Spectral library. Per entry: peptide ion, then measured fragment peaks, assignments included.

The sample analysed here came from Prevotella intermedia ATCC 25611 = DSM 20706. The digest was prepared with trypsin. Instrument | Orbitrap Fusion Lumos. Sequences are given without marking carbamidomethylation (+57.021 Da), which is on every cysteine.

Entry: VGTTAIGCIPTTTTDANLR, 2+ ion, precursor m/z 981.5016
• 175.1187,5 (y1)
• 185.0923,2
• 185.1274,2 (int(AI))
• 224.1028,2
• 240.1338,4 (b3-H2O)
• 242.1133,3
• 254.1511,2
• 256.1285,2
• 286.1759,3 (int(TAI))
• 295.1400,2
• 311.1708,3
• 313.1504,10
• 323.1705,2
• 331.1428,3 (int(IGC))
• 331.1613,9 (int(GTTA))
• 341.1819,3 (b4-H2O)
• 349.1856,2
• 359.1920,3 (b4)
• 367.1972,2
• 368.1941,2
• 385.2091,4
• 394.2082,8
• 402.1811,2 (int(AIGC))
• 402.2368,3 (a5)
• 408.2249,2
• 412.2196,10 (b5-H2O)
• 424.2527,2
• 426.2342,5
• 430.2295,9 (b5)
• 444.2449,4
• 469.2427,2
• 473.2830,21 (y4)
• 473.3170,2
• 480.2821,3
• 498.2894,2
• 507.2919,2
• 515.3174,2 (a6)
• 525.3043,5 (b6-H2O)
• 538.3029,2
• 543.3128,4 (b6)
• 582.3284,2 (b7-H2O)
• 588.3126,2 (y5)
• 617.3660,2
• 651.3453,2
• 689.3610,2 (y6)
• 724.3439,2
• 742.3541,4 (b8-H2O)
• 760.3672,2 (b8)
• 790.4032,4 (y7)
• 861.4344,3
• 891.4503,4 (y8)
• 992.4993,4 (y9)
• 1045.5304,4
• 1071.5432,5 (b11)
• 1072.5330,6 (y10-NH3)
• 1089.5524,100 (y10)
• 1202.6364,13 (y11)
• 1362.6683,11 (y12)
• 1375.6583,2
• 1401.6619,2
• 1402.6652,2 (y13-NH3)
• 1419.6869,60 (y13)
• 1532.7681,16 (y14)
• 1603.8086,4 (y15)
Confidence in the match: confident

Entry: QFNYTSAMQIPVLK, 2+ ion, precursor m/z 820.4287
• 101.0706,6 (a1)
• 120.0805,5 (F immonium)
• 129.1020,5 (y1-H2O)
• 130.0858,4 (y1-NH3)
• 136.0754,11 (Y immonium)
• 147.1124,8 (y1)
• 169.1333,6 (int(PV-CO))
• 178.2445,4
• 197.1282,14 (int(PV))
• 230.1286,9
• 231.1125,28
• 242.1860,4 (y2-H2O)
• 244.0926,4
• 248.1391,28 (a2)
• 250.1184,6 (int(NY-CO))
• 258.1234,8 (b2-H2O)
• 259.1075,14 (b2-NH3)
• 260.1069,6 (int(MQ))
• 260.1967,24 (y2)
• 262.1184,4 (int(FN))
• 265.1181,3 (int(YT))
• 276.1341,18 (b2)
• 278.1134,4 (int(NY))
• 310.2123,13 (int(IPV))
• 328.1290,4
• 331.1434,5 (int(AMQ))
• 359.2651,4 (y3)
• 372.1662,10 (b3-H2O)
• 373.1504,35 (b3-NH3)
• 390.1771,15 (b3)
• 418.1753,6 (int(SAMQ))
• 438.3071,3 (y4-H2O)
• 456.3179,100 (y4)
• 491.1921,3
• 507.2345,4
• 508.2196,7
• 519.2206,5
• 531.2590,4
• 535.2302,4 (b4-H2O)
• 536.2150,7 (b4-NH3)
• 569.4017,11 (y5)
• 619.2525,4
• 620.2397,3
• 632.3063,4
• 637.2617,6 (b5-NH3)
• 697.4597,5 (y6)
• 777.3221,4
• 778.3205,4
• 794.3449,3 (b7-H2O)
• 795.3508,4
• 811.4228,5 (parent-H2O++)
• 811.9242,10 (parent-H2O++ iso1)
• 828.5002,11 (y7)
• 899.5368,10 (y8)
• 925.3847,3 (b8-H2O)
• 986.5685,20 (y9)
• 1053.4432,9 (b9-H2O)
• 1087.6151,18 (y10)
• 1166.5265,4 (b10-H2O)
• 1167.5271,5 (b10-H2O iso1)
• 1250.6783,5 (y11)
• 1251.6803,6 (y11 iso1)
• 1364.7175,6 (y12)
• 1365.7231,8 (y12 iso1)
Confidence in the match: confident

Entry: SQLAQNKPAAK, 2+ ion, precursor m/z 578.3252
• 85.5687,5
• 92.4429,6
• 96.5987,8
• 97.3070,6
• 97.8044,7
• 98.0260,7
• 104.7891,7
• 105.0652,15
• 109.2693,7
• 110.6581,8
• 115.4603,7
• 126.3296,9
• 129.1021,11 (y1-H2O)
• 136.6728,9
• 138.3514,9
• 144.9930,8
• 147.1129,17 (y1)
• 148.9226,34
• 148.9279,19
• 170.8741,10
• 178.2444,34
• 181.0598,14
• 199.0711,18 (b2-NH3)
• 207.0394,12
• 216.0973,100 (b2)
• 255.3663,12
• 329.1818,56 (b3)
• 386.2391,54 (y4)
• 414.2389,14 (y8++)
• 418.1115,13
• 445.8527,16
• 470.7814,20 (y9++)
• 512.1849,12
• 628.3771,28 (y6)
• 672.2429,15
• 756.4363,39 (y7)
• 827.4705,94 (y8)
• 940.5542,55 (y9)
Confidence in the match: confident

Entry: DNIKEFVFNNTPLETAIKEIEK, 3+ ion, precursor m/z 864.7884
• 120.0805,19 (F immonium)
• 129.1019,24 (y1-H2O)
• 130.0859,5 (y1-NH3)
• 136.0753,12
• 147.1127,9 (y1)
• 178.2458,17
• 183.1488,16 (int(PL-CO))
• 211.1439,9 (int(PL))
• 212.0658,7 (b2-H2O)
• 216.0973,9 (int(NT))
• 229.0923,10 (int(NN))
• 230.0768,39 (b2)
• 258.1446,7 (y2-H2O)
• 262.1187,8 (int(FN))
• 276.1550,8 (y2)
• 330.1400,6 (int(NNT))
• 340.1869,12 (int(PLE))
• 343.1607,11 (b3)
• 389.2386,7 (y3)
• 405.2145,5 (int(KEF))
• 414.2705,11 (int(TAIK))
• 504.2811,14 (int(KEFV))
• 512.2726,8 (int(PLETA))
• 518.2820,16 (y4)
• 582.2881,5 (b5-H2O)
• 583.2756,5 (b5-NH3)
• 600.3009,14 (b5)
• 611.8029,7
• 625.3550,9 (int(PLETAI))
• 635.8660,33 (y11++)
• 646.3766,19 (y5)
• 654.3463,6
• 661.8206,6 (b11++)
• 683.3228,13
• 686.3872,8 (y12++)
• 747.3694,16 (b6)
• 759.4612,10 (y6)
• 785.4381,6
• 796.4069,8
• 830.4172,9
• 830.5009,12 (y7)
• 846.4349,29 (b7)
• 859.1172,6 (parent-NH3+++)
• 862.4135,7
• 882.4913,14
• 887.4471,9
• 931.5459,26 (y8)
• 944.4771,8
• 980.4790,7
• 987.5115,6
• 993.5010,22 (b8)
• 995.5768,13
• 1014.5057,6
• 1015.5177,15
• 1060.5878,27 (y9)
• 1107.5521,15 (b9)
• 1124.6202,8
• 1126.0985,10
• 1173.6697,12 (y10)
• 1221.5862,6 (b10)
• 1222.5951,9 (b10 iso1)
• 1252.7189,7 (y11-H2O)
• 1270.7235,100 (y11)
• 1332.6062,5
Confidence in the match: confident

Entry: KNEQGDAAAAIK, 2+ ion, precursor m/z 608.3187
• 86.0959,22 (L/I immonium)
• 101.1068,12 (a1)
• 110.0706,7
• 129.0967,5
• 129.1017,100 (y1-H2O)
• 130.0857,25 (y1-NH3)
• 147.1122,63 (y1)
• 209.0912,6
• 209.1026,17
• 226.1179,17 (b2-NH3)
• 243.1445,14 (b2)
• 244.0922,5 (int(NE))
• 255.1081,13
• 260.1963,34 (y2)
• 273.1187,8
• 278.1242,10
• 331.2331,20 (y3)
• 337.1512,5
• 341.1926,15
• 354.1764,10 (b3-H2O)
• 372.1875,9 (b3)
• 402.2700,13 (y4)
• 407.6869,12 (b8++)
• 434.6924,7 (b9-NH3++)
• 443.2056,11 (b9++)
• 457.2047,5
• 473.3073,7 (y5)
• 497.1966,5
• 500.2472,4 (b4)
• 544.3448,29 (y6)
• 563.2193,5
• 590.2300,7
• 590.7956,10
• 591.2152,11
• 599.3130,9 (parent-H2O++)
• 599.8055,57 (parent-NH3++)
• 655.2676,5 (b6-NH3)
• 659.3712,8 (y7)
• 672.2931,14 (b6)
• 716.3920,41 (y8)
• 740.2845,4
• 743.3301,11 (b7)
• 811.3223,5
• 814.3669,25 (b8)
• 826.4411,4 (y9-H2O)
• 827.4014,32
• 828.4200,5
• 844.4493,26 (y9)
• 845.4117,14
• 868.3768,10 (b9-NH3)
• 885.4040,42 (b9)
• 926.4650,10
• 928.4432,9 (a10)
• 938.4348,6 (b10-H2O)
• 939.4148,11 (b10-NH3)
• 944.4760,8
• 956.4409,82 (b10)
• 973.3867,4
• 973.4919,44 (y10)
• 983.4785,5
• 1052.5000,6 (b11-NH3)
• 1069.5226,30 (b11)
• 1087.5333,66 (y11)
• 1098.4996,13
Confidence in the match: confident

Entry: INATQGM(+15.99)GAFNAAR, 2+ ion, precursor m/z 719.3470
• 158.0919,9 (y1-NH3)
• 173.0918,6 (int(AT))
• 175.1185,18 (y1)
• 183.1125,6
• 186.0868,16 (int(NA))
• 200.1389,7 (a2)
• 211.1073,10 (b2-NH3)
• 212.1021,5 (int(TQ-H2O))
• 228.1338,100 (b2)
• 230.1131,12 (int(TQ))
• 246.1555,15 (y2)
• 252.0978,5
• 254.1494,7
• 269.1240,17 (int(NAT-H2O))
• 282.1435,5 (b3-NH3)
• 283.1400,5
• 287.1343,13 (int(NAT))
• 299.1710,44 (b3)
• 316.0953,4
• 317.1925,13 (y3)
• 355.1973,11
• 365.1813,9
• 372.2236,4 (a4)
• 373.1184,4
• 382.2083,14 (b4-H2O)
• 383.1915,8 (b4-NH3)
• 397.1826,7
• 399.2337,4
• 400.2182,8 (b4)
• 431.2350,23 (y4)
• 493.2401,4
• 510.7364,12
• 519.7410,4 (y10++)
• 538.2665,4 (y11-CH4SO++)
• 543.7439,5
• 564.7800,5
• 568.2718,5 (b6-NH3)
• 570.2668,8 (y11++)
• 578.3030,37 (y5)
• 588.7654,5
• 596.7803,5 (y12-H2O++)
• 597.2799,5 (y12-H2O++ iso1)
• 649.3398,14 (y6)
• 706.3609,72 (y7)
• 711.8660,7
• 789.3976,17 (y8-CH4SO)
• 819.3957,5
• 846.4189,96 (y9-CH4SO)
• 853.3956,20 (y8)
• 910.4171,91 (y9)
• 957.4540,12
• 974.4772,48 (y10-CH4SO)
• 1020.4599,5
• 1021.4517,12 (y10-NH3)
• 1038.4747,45 (y10)
• 1075.5237,33 (y11-CH4SO)
• 1128.5439,4 (b12-CH4SO)
• 1139.5201,24 (y11)
• 1146.5596,26 (y12-CH4SO)
• 1210.5574,19 (y12)
• 1260.6034,7 (y13-CH4SO)
• 1271.5723,6
• 1325.6006,4
• 1335.5679,10
Confidence in the match: confident